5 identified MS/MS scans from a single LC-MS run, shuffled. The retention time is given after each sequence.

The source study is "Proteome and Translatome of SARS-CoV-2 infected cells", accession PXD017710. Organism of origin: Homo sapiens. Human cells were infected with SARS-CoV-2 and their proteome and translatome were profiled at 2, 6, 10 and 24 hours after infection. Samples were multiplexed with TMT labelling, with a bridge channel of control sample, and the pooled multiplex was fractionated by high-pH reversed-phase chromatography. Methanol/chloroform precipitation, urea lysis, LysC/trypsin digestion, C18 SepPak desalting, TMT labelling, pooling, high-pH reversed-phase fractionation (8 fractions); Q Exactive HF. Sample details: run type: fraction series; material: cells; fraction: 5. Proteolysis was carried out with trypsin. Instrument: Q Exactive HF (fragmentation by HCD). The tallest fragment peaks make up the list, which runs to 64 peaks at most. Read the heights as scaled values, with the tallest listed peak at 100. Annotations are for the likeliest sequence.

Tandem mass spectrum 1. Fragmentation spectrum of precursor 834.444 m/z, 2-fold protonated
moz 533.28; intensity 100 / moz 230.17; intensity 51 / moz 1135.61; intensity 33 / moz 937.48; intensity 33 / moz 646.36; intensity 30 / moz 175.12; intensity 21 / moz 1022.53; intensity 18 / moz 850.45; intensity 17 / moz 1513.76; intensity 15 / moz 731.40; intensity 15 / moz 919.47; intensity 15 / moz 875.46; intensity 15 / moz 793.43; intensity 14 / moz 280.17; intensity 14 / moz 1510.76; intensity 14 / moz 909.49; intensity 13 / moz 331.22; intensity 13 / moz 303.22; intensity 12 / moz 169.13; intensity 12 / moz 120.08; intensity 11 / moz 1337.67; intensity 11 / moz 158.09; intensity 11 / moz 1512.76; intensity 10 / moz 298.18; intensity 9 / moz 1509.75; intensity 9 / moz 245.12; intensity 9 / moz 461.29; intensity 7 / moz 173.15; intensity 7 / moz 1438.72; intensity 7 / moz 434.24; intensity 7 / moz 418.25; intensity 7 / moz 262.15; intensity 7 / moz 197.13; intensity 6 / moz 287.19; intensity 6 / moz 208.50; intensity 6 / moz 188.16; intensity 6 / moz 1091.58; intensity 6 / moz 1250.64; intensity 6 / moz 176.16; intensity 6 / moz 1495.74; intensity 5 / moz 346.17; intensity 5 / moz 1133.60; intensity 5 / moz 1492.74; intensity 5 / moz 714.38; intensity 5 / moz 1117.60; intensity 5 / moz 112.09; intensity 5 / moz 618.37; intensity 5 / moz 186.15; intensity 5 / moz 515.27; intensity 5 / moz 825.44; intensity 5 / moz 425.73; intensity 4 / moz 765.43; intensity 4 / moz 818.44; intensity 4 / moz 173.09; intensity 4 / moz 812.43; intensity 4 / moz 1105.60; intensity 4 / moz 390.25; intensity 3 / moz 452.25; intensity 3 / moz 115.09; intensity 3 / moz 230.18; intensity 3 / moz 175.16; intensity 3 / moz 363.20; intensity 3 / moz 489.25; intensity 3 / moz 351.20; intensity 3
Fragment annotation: y1+ +R 175.12, y2+ +S 262.15, y3+ +T 363.20, y4+ +A 434.24, y7+ +PVT 731.40, y8+ +S 818.44, y9+ +G 875.46, y10+ +F 1022.53, y11+ +I 1135.61, y12+ +D 1250.64, y13+ +S 1337.67, b1+ +(tmt)-T 331.22, b2+ +S 418.25, b3+ +D 533.28, b4+ +I 646.36, b5+ +F 793.43, b6+ +G 850.45, b7+ +S 937.48, b9+ +PV 1133.60, y1-NH3+ 158.09, y2-NH3+ 245.12, y3-NH3+ 346.17, y7-NH3+ 714.38, y11-H2O+ 1117.60, b3-H2O+ 515.27, b7-H2O+ 919.47, a1+ 303.22, a2+ 390.25, a4+ 618.37, a5+ 765.43, a7+ 909.49, a9+ 1105.60, precursor-H2O++ 825.44, internal-PV-CO 169.13, internal-TA 173.09, internal-PV 197.13, internal-PVT-H2O 280.17, internal-PVT 298.18, imm. R-NH3 112.09, imm. F 120.08, intact tag 230.17
Likeliest peptide: (tmt)-TSDIFGSPVTATSR (0.99)
Retention time: 66.0 min

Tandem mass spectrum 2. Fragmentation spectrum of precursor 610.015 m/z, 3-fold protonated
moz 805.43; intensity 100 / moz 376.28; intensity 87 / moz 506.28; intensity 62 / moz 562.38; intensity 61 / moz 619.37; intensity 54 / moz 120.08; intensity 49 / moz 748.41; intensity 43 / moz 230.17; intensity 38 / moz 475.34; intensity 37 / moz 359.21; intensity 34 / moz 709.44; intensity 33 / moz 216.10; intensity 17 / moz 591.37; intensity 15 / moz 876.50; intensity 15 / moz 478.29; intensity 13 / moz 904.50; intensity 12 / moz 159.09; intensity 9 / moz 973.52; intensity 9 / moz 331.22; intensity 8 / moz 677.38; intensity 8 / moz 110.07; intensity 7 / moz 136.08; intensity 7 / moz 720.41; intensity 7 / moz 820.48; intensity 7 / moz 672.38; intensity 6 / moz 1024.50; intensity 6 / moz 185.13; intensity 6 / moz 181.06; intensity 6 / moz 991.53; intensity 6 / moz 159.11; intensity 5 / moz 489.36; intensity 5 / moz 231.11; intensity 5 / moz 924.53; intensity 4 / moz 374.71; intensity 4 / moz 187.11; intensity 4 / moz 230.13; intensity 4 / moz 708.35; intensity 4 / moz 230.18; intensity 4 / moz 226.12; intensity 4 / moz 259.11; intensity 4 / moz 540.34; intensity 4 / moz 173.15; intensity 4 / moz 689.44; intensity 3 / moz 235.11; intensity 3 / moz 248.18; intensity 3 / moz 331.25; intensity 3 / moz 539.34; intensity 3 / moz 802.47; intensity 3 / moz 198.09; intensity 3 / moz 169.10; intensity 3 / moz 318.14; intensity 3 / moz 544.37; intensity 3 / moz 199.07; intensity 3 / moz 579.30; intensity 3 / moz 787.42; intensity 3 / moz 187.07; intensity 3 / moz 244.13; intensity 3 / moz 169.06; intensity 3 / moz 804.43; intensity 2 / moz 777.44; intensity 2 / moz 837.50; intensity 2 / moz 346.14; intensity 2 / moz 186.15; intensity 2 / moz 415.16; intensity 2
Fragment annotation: y1+ +K(tmt) 376.28, y2+ +V 475.34, y3+ +S 562.38, y4+ +F 709.44, y5+ +Q 837.50, y6+ +S 924.53, b1+ +(tmt)-E 359.21, b2+ +F 506.28, b3+ +I 619.37, b4+ +E 748.41, b5+ +G 805.43, b6+ +V 904.50, b7+ +S 991.53, y3-H2O+ 544.37, y5-NH3+ 820.48, b5-H2O+ 787.42, b7-H2O+ 973.52, a1+ 331.22, a2+ 478.29, a3+ 591.37, a4+ 720.41, a5+ 777.44, a6+ 876.50, internal-VS-CO 159.11, internal-EG-H2O 169.06, internal-VS-H2O 169.10, internal-EG 187.07, internal-VS 187.11, internal-SQ-H2O 198.09, internal-SQ 216.10, internal-GVS-H2O 226.12, internal-FS 235.11, internal-GVS 244.13, imm. F 120.08, intact tag 230.17
Likeliest peptide: (tmt)-EFIEGVSQFSVK(tmt) (0.99)
Retention time: 103.5 min

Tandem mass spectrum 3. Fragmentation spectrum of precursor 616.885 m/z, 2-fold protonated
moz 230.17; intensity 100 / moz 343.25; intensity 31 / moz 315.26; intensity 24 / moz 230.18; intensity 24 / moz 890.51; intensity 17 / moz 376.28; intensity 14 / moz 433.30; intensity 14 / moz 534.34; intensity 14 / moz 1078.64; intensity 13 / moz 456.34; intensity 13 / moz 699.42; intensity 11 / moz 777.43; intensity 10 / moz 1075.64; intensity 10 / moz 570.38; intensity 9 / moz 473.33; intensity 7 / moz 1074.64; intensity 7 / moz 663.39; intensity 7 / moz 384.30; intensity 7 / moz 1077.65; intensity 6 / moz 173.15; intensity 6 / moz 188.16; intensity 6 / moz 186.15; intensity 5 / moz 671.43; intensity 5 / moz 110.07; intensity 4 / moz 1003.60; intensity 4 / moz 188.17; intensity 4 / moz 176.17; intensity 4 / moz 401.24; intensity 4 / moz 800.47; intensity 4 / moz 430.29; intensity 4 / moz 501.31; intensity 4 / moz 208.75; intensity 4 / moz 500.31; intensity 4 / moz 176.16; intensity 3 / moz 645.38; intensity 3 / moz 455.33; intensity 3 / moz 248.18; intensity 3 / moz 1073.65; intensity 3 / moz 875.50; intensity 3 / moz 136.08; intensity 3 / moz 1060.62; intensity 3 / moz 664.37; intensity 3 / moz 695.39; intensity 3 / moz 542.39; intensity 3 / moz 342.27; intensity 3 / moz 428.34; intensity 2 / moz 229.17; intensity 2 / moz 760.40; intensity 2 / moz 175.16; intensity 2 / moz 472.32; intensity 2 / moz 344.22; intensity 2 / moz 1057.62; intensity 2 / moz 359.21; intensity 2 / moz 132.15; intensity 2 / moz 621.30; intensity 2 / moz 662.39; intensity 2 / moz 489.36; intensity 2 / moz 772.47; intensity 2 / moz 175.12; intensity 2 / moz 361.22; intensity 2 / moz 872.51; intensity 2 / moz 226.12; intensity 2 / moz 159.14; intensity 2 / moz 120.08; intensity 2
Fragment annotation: y1+ +K(tmt) 376.28, y2+ +G 433.30, y3+ +T 534.34, y4+ +E 663.39, y5+ +N 777.43, y6+ +L 890.51, b1+ +(tmt)-I 343.25, b2+ +L 456.34, b3+ +N 570.38, b4+ +E 699.42, b5+ +T 800.47, y4-H2O+ 645.38, y5-NH3+ 760.40, y6-H2O+ 872.51, a1+ 315.26, a2+ 428.34, a3+ 542.39, a4+ 671.43, a5+ 772.47, intact tag 230.17
Likeliest peptide: (tmt)-ILNETGK(tmt) (0.99)
Retention time: 46.9 min

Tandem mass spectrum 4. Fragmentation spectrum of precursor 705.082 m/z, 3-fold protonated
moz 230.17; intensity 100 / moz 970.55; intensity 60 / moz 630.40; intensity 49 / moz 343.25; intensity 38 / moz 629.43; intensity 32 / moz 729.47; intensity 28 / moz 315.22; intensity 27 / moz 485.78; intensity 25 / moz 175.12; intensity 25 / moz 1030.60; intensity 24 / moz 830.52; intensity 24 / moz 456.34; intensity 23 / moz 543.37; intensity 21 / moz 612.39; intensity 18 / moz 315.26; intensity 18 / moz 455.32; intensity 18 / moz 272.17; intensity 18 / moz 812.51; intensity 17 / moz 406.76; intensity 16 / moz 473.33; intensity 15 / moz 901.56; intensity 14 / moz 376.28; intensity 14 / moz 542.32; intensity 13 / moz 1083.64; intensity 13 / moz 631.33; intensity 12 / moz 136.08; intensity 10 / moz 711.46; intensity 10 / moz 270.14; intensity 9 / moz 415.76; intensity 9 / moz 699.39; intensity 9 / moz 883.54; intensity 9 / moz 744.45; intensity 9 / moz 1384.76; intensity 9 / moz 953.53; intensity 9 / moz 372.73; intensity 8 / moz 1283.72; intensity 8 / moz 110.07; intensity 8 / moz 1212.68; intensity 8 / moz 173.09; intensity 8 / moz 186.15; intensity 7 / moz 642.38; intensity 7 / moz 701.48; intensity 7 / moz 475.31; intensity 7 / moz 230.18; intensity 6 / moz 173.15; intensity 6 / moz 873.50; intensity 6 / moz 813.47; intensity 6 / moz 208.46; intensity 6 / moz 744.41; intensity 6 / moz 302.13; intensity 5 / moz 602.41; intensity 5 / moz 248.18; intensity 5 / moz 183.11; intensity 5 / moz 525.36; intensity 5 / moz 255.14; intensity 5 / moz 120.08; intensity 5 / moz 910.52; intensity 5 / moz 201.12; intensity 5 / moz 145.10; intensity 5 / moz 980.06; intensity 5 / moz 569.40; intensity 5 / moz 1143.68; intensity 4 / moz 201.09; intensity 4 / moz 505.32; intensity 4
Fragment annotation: y1+ +R 175.12, y2+ +P 272.17, y3+ +K(tmt) 629.43, y3++ 315.22, y4+ +D 744.45, y4++ 372.73, y5+ +E 873.50, y6+ +P 970.55, y6++ 485.78, y7+ +L 1083.64, y7++ 542.32, y8+ +E 1212.68, y9+ +A 1283.72, y10+ +T 1384.76, b1+ +(tmt)-L 343.25, b2+ +L 456.34, b3+ +S 543.37, b4+ +S 630.40, b5+ +V 729.47, b6+ +T 830.52, b7+ +A 901.56, b8+ +E 1030.60, b9+ +L 1143.68, y2-NH3+ 255.14, y6-NH3+ 953.53, b3-H2O+ 525.36, b4-H2O+ 612.39, b5-H2O+ 711.46, b6-H2O+ 812.51, b7-H2O+ 883.54, a1+ 315.26, a4+ 602.41, a5+ 701.48, internal-TA-CO 145.10, internal-TA 173.09, internal-LS-H2O 183.11, internal-AE 201.09, internal-LS 201.12, internal-TAE 302.13, internal-K(tmt)P 455.32, internal-PEDK(tmt) 699.39, intact tag 230.17
Likeliest peptide: (tmt)-LLSSVTAELPEDK(tmt)PR (0.99)
Retention time: 92.3 min

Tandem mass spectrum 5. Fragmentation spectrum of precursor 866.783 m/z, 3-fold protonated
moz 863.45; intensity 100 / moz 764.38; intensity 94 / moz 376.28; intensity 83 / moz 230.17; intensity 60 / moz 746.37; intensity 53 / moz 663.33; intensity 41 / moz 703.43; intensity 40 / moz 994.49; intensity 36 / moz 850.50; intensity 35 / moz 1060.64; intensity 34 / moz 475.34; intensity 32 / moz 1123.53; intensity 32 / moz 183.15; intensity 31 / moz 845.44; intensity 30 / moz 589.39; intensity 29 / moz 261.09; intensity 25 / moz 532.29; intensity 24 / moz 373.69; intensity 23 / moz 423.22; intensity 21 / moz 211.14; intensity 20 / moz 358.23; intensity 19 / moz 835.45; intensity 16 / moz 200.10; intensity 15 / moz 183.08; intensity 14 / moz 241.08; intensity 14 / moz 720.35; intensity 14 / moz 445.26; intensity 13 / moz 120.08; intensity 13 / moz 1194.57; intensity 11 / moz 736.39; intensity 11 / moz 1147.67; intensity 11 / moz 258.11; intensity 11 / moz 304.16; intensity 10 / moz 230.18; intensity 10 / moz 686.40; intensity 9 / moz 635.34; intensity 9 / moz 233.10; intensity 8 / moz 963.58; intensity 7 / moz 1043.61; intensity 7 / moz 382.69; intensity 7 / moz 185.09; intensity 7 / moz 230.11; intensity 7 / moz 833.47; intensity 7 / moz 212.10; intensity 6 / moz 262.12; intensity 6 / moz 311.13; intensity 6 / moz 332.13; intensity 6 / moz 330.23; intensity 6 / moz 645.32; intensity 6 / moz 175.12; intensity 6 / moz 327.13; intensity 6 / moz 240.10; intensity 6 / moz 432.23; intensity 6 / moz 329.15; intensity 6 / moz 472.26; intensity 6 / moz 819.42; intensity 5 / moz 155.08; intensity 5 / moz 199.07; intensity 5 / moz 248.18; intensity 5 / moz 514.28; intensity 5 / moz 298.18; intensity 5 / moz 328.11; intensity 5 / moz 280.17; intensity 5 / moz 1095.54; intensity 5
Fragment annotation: y1+ +K(tmt) 376.28, y2+ +V 475.34, y3+ +N 589.39, y4+ +N 703.43, y5+ +F 850.50, y6+ +L 963.58, y7+ +P 1060.64, y8+ +S 1147.67, b1+ +(tmt)-Q 358.23, b2+ +S 445.26, b3+ +S 532.29, b4+ +M 663.33, b5+ +T 764.38, b6+ +V 863.45, b7+ +M 994.49, b8+ +E 1123.53, b9+ +A 1194.57, y4-NH3+ 686.40, y5-NH3+ 833.47, y7-NH3+ 1043.61, b3-H2O+ 514.28, b4-H2O+ 645.32, b5-H2O+ 746.37, b6-H2O+ 845.44, a1+ 330.23, a4+ 635.34, a5+ 736.39, a6+ 835.45, a8+ 1095.54, internal-PL-CO 183.15, internal-SP 185.09, internal-AQ 200.10, internal-PL 211.14, internal-QE-CO 230.11, internal-MT 233.10, internal-QE-H2O 240.10, internal-QE 258.11, internal-ME 261.09, internal-FN 262.12, internal-SPL-H2O 280.17, internal-SPL 298.18, internal-EAQ-H2O 311.13, internal-EAQ 329.15, internal-MEA 332.13, internal-PLFN 472.26, imm. F 120.08, intact tag 230.17
Likeliest peptide: (tmt)-QSSMTVMEAQESPLFNNVK(tmt) (0.99)
Retention time: 100.2 min